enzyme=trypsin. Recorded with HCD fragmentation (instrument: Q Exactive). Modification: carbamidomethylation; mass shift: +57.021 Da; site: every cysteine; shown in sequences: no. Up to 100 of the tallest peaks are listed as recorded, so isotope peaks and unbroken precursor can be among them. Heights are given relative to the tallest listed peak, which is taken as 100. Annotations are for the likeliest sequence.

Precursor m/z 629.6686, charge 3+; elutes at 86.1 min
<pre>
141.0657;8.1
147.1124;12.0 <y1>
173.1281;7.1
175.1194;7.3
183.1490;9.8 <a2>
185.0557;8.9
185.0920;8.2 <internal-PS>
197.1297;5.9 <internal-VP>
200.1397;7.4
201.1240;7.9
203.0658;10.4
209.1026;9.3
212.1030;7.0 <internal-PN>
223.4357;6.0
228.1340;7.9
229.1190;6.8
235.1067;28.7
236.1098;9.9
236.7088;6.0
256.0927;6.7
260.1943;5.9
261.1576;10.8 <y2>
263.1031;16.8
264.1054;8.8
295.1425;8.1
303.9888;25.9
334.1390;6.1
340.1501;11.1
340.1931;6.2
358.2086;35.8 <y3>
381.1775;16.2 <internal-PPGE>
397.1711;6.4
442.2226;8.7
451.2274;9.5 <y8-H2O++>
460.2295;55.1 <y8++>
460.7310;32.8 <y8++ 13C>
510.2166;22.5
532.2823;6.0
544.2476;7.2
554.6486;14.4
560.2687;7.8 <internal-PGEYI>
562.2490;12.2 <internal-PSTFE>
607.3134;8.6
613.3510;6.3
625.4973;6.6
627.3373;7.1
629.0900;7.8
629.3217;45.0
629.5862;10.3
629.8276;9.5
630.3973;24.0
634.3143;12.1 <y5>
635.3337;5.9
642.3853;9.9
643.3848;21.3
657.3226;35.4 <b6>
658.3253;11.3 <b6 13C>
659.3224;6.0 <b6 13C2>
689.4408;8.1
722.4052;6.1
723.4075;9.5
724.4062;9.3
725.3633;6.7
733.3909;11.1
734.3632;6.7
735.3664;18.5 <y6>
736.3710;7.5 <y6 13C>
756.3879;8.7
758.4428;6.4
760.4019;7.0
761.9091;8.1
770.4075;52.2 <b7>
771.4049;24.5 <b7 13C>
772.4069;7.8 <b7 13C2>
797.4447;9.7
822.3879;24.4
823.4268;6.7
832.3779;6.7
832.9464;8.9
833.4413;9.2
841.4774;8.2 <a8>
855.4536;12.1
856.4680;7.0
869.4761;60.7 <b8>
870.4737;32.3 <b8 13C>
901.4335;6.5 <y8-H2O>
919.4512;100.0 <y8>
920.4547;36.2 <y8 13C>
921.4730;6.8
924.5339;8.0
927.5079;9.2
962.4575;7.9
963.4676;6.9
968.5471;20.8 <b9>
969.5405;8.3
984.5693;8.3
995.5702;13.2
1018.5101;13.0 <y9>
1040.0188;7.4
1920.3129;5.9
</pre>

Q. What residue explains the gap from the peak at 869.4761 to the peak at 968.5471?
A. Delta = 99.0710; match: valine (V) (residue mass 99.0684).

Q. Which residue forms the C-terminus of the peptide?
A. Lysine [K].

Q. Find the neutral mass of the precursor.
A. Mass (neutral) 1885.984 Da, computed as (m/z − 1.00728) × 3.

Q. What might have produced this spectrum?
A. LPPGEYIVVPSTFEPNK
Confidence in the match: 0.99
Alternatives: none in contention

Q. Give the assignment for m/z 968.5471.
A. Ion b9 is the peak at m/z 968.5471: the first 9 residues (LPPGEYIVV), charge 1+.

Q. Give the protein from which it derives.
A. Calpain-2 catalytic subunit (CAPN2, Q27971), residues 477 to 493.

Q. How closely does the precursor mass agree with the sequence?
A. Calculated m/z: 629.6681; error: +0.7 ppm.

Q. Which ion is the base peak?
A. m/z 919.4512 is assigned as y8, that is, the last 8 residues (PSTFEPNK), charge 1+.